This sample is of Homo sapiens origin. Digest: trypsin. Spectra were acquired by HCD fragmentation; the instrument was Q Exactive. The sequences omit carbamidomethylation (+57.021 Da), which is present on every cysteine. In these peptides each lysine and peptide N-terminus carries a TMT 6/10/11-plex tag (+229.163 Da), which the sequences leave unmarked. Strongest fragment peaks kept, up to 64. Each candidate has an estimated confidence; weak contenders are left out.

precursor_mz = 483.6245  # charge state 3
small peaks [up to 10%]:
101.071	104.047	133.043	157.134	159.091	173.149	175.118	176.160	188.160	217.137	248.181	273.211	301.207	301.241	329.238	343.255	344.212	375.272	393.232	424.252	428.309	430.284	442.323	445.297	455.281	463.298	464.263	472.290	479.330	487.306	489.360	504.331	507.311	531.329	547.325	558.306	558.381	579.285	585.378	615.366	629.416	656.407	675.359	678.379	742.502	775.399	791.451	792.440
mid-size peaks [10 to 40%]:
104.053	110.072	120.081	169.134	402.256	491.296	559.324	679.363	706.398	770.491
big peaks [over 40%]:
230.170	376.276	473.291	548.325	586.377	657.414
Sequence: ATALAIMGDK (99%)
Mods: only the fixed ones; Calculated mass: 1447.8474 Da; Cleavages seen: 9 of 9; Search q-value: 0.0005; From protein: Prolow-density lipoprotein receptor-related protein 1 (LRP1, Q07954); Species: Homo sapiens; Observed mass: 1447.852 Da
Marked peaks:
657.414 → b5+
586.377 → b4+
548.325 → y3+
376.276 → y1+
473.291 → b3+
230.170 → cleaved tag
104.053 → imm(M)
679.363 → y4+
491.296 → y2+
402.256 → b2+
770.491 → b6+
445.297 → a3+
301.207 → b1+
558.381 → a4+
629.416 → a5+
792.440 → y5+
455.281 → b3-H2O+
742.502 → a6+
273.211 → a1+